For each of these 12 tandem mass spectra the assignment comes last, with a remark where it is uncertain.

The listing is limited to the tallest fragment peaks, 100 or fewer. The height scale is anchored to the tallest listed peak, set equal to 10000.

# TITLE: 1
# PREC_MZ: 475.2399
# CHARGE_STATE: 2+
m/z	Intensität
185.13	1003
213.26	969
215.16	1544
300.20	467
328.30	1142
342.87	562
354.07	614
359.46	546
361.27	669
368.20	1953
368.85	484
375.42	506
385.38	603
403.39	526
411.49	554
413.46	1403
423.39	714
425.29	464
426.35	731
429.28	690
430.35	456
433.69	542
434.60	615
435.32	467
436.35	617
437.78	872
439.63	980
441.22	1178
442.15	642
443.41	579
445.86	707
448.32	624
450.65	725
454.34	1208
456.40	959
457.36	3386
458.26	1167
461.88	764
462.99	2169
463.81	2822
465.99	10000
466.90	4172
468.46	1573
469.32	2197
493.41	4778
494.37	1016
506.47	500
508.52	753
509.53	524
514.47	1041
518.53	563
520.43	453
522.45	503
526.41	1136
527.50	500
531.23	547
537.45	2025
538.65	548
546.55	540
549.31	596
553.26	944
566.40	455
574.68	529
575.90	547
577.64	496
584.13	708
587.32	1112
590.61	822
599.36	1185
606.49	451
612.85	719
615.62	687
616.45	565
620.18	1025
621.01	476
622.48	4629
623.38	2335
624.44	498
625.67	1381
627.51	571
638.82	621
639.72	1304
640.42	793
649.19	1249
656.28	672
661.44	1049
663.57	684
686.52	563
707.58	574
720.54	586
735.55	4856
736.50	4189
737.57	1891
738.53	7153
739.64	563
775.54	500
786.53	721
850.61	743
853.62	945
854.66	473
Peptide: VDIEGFNR 85% / another sequence or form 15%
Mods: none; Precursor error: -1.3 ppm; Protein: alanine--tRNA ligase (SELMODRAFT_422552, D8SIT1); Position in protein: 53-60
Labelled peaks: 436.35: y3, 493.41: y4, 622.48: y5, 735.55: y6, 850.61: y7, 215.16: b2, 328.30: b3, 457.36: b4, 514.47: b5, 661.44: b6, 775.54: b7, 465.99: precursor-H2O 2+, 458.26: b4 iso1, 494.37: y4 iso1, 623.38: y5 iso1

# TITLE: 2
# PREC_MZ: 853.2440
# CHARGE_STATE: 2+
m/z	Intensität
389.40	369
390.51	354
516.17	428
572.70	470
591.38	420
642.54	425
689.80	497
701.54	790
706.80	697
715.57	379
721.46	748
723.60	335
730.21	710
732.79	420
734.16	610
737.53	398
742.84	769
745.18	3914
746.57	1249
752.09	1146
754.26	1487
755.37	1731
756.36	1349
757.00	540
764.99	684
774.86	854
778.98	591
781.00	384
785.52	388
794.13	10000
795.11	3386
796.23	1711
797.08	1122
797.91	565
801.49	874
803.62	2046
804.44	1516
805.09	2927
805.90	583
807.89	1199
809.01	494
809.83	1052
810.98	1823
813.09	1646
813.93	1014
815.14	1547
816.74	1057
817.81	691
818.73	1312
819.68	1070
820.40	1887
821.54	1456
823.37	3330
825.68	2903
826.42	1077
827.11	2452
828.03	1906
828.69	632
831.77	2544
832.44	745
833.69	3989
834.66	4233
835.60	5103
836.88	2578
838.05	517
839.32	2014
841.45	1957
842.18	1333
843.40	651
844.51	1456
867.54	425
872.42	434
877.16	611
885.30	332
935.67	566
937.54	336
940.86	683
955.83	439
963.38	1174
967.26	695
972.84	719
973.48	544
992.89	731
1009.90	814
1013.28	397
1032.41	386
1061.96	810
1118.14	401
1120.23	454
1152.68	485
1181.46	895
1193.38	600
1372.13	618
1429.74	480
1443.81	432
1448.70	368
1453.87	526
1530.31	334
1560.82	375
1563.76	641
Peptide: no reliable match

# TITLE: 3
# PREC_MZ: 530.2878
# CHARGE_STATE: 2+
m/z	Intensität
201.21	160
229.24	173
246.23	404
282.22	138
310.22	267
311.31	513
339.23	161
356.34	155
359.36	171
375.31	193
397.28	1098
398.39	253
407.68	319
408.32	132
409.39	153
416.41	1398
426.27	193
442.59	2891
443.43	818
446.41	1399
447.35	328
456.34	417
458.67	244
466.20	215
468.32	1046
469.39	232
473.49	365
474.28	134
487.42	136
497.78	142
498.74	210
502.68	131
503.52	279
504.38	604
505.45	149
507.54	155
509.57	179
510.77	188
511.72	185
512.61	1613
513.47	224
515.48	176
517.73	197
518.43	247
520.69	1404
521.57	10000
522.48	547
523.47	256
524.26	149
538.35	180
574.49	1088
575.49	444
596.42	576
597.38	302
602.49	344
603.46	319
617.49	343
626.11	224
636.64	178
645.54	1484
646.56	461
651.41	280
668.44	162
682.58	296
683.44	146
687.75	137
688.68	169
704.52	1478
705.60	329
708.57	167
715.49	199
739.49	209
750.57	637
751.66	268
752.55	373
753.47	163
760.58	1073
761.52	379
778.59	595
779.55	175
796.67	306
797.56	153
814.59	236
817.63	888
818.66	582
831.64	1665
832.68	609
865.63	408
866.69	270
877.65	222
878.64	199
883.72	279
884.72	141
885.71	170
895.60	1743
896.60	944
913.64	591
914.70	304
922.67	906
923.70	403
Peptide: EVADAQSLVK 99%
Mods: none; Precursor error: +0.2 ppm; Protein: Uncharacterized protein (SELMODRAFT_425597, D8STM0); Position in protein: 101-110
Labelled peaks: 246.23: y2, 446.41: y4, 574.49: y5, 645.54: y6, 760.58: y7, 831.64: y8, 416.41: y8 2+, 397.28: b4-H2O, 468.32: b5-H2O, 596.42: b6-H2O, 895.60: b9-H2O, 521.57: precursor-H2O 2+, 398.39: b4-H2O iso1, 447.35: y4 iso1, 469.39: b5-H2O iso1, 575.49: y5 iso1, 646.56: y6 iso1, 761.52: y7 iso1, 832.68: y8 iso1

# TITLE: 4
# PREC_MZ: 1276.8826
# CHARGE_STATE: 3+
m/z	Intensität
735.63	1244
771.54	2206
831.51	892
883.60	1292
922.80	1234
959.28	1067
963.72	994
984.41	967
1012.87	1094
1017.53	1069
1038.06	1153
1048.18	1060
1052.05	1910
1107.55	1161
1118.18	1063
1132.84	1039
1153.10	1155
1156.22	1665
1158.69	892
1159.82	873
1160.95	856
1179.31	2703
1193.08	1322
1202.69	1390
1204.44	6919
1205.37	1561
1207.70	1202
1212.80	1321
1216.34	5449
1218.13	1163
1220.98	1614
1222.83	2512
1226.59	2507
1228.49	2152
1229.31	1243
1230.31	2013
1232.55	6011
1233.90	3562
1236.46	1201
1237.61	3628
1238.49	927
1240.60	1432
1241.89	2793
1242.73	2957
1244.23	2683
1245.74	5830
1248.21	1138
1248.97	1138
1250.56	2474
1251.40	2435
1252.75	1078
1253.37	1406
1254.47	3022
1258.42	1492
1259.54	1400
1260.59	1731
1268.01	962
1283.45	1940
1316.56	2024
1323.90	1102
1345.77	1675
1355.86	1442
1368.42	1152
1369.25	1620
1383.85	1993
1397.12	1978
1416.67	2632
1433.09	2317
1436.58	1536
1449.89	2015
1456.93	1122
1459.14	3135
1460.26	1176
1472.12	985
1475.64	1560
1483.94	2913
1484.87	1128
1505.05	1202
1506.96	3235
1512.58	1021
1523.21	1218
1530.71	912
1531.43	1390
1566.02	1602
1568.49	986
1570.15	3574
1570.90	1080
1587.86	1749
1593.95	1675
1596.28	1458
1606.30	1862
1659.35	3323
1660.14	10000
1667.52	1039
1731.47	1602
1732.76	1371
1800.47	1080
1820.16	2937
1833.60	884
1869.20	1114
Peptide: unassigned

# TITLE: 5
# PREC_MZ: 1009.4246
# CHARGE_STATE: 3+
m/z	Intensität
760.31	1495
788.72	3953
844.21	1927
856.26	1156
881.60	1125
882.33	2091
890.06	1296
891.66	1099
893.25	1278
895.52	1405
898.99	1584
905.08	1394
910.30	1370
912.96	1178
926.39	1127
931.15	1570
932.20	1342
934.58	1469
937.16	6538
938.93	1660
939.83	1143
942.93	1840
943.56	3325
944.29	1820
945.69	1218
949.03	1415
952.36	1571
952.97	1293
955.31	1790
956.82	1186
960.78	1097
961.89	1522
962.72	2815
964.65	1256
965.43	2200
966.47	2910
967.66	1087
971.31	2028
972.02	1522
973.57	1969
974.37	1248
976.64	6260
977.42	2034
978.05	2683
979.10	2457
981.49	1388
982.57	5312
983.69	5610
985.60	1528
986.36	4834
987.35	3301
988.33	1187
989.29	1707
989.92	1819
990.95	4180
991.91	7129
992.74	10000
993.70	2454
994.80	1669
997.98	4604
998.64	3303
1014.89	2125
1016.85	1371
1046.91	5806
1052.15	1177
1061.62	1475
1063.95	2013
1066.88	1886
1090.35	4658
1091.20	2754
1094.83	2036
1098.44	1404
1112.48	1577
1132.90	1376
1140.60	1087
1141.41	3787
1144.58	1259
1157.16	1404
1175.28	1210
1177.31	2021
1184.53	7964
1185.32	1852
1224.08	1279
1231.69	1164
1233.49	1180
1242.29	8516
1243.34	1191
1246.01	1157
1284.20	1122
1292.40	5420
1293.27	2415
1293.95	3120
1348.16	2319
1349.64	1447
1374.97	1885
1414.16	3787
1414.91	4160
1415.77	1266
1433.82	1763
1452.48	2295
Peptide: no confident match

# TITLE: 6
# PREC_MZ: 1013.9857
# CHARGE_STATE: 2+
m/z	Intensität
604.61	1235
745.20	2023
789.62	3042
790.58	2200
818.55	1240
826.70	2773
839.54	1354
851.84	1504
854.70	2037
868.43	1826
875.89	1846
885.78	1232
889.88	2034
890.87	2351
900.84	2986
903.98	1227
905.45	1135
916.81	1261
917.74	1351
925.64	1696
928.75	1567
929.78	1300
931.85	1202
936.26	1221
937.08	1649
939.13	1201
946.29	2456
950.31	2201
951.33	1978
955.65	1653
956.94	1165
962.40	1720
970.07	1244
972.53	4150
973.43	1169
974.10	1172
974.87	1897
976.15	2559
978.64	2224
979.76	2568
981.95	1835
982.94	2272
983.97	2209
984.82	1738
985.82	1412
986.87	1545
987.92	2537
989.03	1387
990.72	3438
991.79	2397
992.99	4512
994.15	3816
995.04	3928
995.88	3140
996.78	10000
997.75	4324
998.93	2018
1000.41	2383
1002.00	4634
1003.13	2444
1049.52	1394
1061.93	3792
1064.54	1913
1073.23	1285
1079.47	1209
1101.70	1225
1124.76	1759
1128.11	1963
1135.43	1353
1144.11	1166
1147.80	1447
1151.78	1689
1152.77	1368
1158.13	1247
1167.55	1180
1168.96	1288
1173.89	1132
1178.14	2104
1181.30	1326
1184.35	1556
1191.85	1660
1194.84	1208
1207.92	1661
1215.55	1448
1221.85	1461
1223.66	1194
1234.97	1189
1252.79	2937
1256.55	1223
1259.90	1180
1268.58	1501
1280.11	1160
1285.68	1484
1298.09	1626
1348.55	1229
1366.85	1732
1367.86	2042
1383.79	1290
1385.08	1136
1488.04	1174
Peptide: LYVGDLNTSFQGQDQWR 65% / another sequence or form 35%
Labelled peaks: 789.62: y6, 1064.54: y8

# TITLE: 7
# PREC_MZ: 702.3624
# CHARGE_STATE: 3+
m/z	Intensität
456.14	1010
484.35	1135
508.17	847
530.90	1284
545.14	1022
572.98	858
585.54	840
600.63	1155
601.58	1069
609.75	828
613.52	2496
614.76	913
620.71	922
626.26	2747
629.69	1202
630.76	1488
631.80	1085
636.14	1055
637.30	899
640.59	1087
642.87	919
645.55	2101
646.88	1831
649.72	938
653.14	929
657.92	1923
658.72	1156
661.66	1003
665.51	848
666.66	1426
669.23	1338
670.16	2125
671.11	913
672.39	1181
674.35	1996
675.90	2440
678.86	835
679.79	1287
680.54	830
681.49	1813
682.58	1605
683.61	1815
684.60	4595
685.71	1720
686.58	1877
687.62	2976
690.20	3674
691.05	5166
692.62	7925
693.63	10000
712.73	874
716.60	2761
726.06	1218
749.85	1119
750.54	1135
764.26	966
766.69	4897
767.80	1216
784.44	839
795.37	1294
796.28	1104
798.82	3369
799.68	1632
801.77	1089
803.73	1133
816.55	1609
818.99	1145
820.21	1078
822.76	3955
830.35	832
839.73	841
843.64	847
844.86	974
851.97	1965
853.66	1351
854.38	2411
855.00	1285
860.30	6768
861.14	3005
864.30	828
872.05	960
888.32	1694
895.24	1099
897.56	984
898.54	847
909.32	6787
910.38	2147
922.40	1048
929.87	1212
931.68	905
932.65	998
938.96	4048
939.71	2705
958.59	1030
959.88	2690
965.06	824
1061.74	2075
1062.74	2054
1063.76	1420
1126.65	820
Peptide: unassigned

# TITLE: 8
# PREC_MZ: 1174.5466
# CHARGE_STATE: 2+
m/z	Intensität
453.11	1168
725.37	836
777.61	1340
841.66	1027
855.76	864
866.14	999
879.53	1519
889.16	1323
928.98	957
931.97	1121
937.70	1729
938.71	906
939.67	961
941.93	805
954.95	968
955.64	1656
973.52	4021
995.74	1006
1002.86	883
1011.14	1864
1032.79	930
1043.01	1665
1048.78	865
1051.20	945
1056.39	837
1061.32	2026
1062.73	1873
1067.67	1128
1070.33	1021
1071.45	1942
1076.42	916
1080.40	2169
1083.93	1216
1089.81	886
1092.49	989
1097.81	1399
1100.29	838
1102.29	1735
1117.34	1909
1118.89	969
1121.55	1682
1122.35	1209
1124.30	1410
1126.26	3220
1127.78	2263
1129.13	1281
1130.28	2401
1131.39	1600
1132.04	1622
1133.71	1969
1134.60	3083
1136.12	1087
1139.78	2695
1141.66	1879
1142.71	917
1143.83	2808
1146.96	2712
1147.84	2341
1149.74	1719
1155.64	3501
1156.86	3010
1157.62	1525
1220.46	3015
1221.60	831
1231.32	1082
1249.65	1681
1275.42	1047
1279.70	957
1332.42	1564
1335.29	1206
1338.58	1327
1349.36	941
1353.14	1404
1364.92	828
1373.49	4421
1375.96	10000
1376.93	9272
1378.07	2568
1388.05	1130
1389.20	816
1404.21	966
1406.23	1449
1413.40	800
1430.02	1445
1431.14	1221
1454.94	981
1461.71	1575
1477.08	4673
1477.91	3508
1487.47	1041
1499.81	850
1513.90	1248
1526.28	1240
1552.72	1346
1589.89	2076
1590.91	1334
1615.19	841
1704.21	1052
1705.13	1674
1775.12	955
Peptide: EEESVANLTPGENVSSSISQDR 85% / another sequence or form 15%
Mods: none; Precursor error: +0.5 ppm; Protein: alpha,alpha-trehalose-phosphate synthase (UDP-forming) (TPS5, D8QWY1); Position in protein: 43-64
Labelled peaks: 879.53: y8, 1375.96: y13, 1477.08: y14, 1589.89: y15, 1704.21: y16, 1775.12: y17, 937.70: y18 2+, 973.52: b9, 1127.78: b11, 955.64: b9-H2O, 1376.93: y13 iso1, 1477.91: y14 iso1, 1590.91: y15 iso1

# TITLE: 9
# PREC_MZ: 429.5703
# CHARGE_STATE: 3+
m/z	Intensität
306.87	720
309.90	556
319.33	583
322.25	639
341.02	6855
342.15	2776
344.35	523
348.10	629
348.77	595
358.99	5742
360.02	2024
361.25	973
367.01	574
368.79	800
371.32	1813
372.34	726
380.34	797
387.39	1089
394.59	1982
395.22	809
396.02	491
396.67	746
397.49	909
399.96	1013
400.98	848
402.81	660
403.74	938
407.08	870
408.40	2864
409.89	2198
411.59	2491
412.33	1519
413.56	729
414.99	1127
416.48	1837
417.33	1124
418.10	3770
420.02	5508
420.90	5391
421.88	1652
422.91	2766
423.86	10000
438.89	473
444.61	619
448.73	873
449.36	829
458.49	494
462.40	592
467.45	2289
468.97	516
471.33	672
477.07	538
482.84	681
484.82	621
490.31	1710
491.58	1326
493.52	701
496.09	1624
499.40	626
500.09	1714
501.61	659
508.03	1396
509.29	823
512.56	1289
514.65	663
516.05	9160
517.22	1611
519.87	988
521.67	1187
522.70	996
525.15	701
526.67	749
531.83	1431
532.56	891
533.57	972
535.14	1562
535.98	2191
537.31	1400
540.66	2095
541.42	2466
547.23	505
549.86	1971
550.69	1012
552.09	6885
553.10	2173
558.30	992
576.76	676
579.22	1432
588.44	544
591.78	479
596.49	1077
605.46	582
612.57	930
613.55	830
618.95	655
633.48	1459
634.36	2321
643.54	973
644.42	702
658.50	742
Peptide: unknown

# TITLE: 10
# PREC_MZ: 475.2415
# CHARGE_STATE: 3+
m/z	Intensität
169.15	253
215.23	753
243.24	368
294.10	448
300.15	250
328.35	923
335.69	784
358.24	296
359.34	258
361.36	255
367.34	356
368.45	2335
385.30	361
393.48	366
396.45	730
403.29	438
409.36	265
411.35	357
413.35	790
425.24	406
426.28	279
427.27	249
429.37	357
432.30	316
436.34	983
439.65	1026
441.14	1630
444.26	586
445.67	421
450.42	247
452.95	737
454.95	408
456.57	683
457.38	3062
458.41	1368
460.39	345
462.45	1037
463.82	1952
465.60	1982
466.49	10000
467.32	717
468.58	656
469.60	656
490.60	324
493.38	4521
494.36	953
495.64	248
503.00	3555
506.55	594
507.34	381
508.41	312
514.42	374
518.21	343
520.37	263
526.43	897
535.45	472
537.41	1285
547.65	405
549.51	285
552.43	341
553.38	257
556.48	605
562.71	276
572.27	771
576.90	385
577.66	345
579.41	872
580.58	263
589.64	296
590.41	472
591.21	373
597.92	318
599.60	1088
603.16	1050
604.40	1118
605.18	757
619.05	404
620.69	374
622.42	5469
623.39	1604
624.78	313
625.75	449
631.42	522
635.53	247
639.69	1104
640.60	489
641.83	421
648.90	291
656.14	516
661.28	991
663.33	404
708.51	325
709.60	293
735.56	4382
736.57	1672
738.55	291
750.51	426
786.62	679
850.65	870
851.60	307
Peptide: no reliable match

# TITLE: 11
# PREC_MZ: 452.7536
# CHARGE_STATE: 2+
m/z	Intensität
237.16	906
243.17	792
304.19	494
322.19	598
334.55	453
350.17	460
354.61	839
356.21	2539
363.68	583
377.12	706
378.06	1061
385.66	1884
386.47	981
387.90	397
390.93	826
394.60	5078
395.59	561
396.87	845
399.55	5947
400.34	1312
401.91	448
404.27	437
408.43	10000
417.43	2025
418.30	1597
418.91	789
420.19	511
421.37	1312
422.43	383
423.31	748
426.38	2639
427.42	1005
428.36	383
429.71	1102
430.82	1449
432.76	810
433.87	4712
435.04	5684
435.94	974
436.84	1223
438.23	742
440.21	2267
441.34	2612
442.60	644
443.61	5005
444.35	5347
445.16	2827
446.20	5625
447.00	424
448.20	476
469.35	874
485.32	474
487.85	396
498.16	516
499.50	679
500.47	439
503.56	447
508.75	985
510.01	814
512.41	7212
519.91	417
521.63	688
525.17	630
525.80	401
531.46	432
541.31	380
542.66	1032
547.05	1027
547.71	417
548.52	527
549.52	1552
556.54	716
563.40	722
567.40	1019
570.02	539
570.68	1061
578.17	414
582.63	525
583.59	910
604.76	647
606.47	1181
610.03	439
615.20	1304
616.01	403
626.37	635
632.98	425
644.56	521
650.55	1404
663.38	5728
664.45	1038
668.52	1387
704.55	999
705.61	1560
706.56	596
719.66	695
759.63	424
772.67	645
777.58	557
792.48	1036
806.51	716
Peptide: AKRPNTFA 70% / another sequence or form 30%
Labelled peaks: 237.16: y2, 705.61: y6, 417.43: y7 2+, 356.21: b3, 567.40: b5, 668.52: b6, 531.46: y5-H2O, 650.55: b6-H2O, 408.43: b7 2+ or y7-H2O 2+, 549.52: y5 or b5-H2O, 443.61: precursor-H2O 2+, 706.56: y6 iso1

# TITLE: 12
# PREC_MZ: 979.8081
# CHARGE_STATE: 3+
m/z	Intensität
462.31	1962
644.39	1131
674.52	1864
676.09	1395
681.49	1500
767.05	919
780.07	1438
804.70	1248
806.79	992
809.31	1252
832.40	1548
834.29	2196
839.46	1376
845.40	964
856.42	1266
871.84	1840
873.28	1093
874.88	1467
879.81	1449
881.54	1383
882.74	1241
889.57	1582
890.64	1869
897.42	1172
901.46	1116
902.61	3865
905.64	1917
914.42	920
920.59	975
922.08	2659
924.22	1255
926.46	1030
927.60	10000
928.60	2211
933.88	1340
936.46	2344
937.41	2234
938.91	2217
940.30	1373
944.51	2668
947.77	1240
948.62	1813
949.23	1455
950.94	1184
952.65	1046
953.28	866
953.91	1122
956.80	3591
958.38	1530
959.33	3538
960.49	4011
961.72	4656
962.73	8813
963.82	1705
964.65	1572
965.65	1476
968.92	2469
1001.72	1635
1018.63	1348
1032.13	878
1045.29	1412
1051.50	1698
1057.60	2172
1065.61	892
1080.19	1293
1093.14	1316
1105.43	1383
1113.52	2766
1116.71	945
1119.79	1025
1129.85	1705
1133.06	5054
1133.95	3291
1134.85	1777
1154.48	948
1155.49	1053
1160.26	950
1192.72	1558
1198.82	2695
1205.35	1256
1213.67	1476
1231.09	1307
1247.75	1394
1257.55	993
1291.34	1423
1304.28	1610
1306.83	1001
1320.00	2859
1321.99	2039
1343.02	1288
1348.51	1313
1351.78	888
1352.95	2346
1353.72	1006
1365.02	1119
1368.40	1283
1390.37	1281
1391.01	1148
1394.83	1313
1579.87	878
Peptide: ASPASEGIHENVEEEQTKVEVPDEVSK 70% / another sequence or form 30%
Labelled peaks: 462.31: y4, 674.52: y6, 902.61: y8, 1001.72: y9, 1129.85: y10, 809.31: y14 2+, 1390.37: y25 2+, 927.60: y25 3+, 1192.72: b12, 1579.87: b15, 1018.63: b19 2+, 1352.95: b25 2+

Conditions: The sample comes from Selaginella moellendorffii. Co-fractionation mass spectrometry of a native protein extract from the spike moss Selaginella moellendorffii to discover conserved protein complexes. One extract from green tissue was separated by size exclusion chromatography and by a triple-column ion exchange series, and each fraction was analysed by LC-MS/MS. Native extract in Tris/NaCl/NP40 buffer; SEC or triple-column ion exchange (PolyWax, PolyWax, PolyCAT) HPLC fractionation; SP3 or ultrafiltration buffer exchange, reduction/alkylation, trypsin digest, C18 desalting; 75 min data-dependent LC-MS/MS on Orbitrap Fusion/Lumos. The peptides come from proteins digested with trypsin. Acquisition instrument: Orbitrap Fusion Lumos. MS2 resolution: low (0.5 m/z tolerance).